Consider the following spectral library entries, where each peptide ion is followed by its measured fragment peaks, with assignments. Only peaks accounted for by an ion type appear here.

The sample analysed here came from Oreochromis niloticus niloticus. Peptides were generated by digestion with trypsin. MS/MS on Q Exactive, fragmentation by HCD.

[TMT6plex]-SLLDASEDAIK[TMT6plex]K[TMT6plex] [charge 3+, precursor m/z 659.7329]
(102.06 35) immonium E, (230.17 999) whole tag, (289.21 55) a1, (317.20 165) b1, (367.27 18) y2++,
(376.28 343) y1, (402.29 45) a2, (423.81 28) y3++, (430.29 106) b2, (459.33 368) y4++,
(516.84 41) y5++, (525.36 16) b3-H2O, (543.37 63) b3, (572.36 40) y6-H2O++, (624.88 28) y7++,
(651.40 22) y8-H2O++, (653.73 30) precursor-H2O+++, (717.91 43) y9++, (729.43 46) b5, (733.53 59) y2,
(774.46 47) y10++, (801.46 32) b11++, (816.47 19) b6, (830.99 30) y11++, (917.66 20) y4,
(945.51 27) b7, (1032.68 15) y5, (1060.53 127) b8, (1131.57 30) b9, (1244.65 15) b10
Probability: 99%

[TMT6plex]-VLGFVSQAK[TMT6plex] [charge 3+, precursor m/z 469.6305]
(101.07 125) immonium Q, (120.08 735) immonium F, (159.11 22) internal VS-CO, (169.10 33) internal VS-H2O, (187.11 42) internal VS,
(198.09 26) internal SQ-H2O, (216.10 174) internal SQ, (224.16 21) y2++, (230.17 425) whole tag, (301.24 163) a1,
(323.19 34) y4-NH3++, (329.24 312) b1, (376.28 682) y1, (414.33 33) a2, (442.32 207) b2,
(447.31 858) y2, (471.35 19) a3, (499.34 951) b3, (557.36 22) y3-H2O, (558.34 218) y3-NH3,
(575.37 184) y3, (618.42 423) a4, (644.39 29) y4-H2O, (645.38 40) y4-NH3, (646.41 999) b4,
(662.40 277) y4, (717.49 52) a5, (745.48 168) b5, (814.50 43) b6-H2O, (832.51 39) b6
Probability: 99%